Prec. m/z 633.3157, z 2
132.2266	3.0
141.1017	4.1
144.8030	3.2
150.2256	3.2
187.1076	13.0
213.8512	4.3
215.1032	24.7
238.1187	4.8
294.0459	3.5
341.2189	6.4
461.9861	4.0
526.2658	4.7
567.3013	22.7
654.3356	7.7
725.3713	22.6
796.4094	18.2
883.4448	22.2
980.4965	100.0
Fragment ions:
567.3013,y5+
654.3356,y6+ +S
725.3713,y7+ +A
796.4094,y8+ +A
883.4448,y9+ +S
980.4965,y10+ +P
526.2658,y11++ +A
215.1032,b2+ +DV
187.1076,a2+
Top candidate: DVAPSAASPHSAR [firm]
Modifications: none | Molecular formula: C52H84N18O19 | Calculated mass: 1264.6160 Da | Mass error: +0.7 ppm | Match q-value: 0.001 | Observed mass: 1264.617 Da

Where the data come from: The study's record names Spodoptera frugiperda and Trichoplusia ni. The protease used was trypsin. Where isotope peaks gave a fragment's charge, it was converted to its singly charged m/z.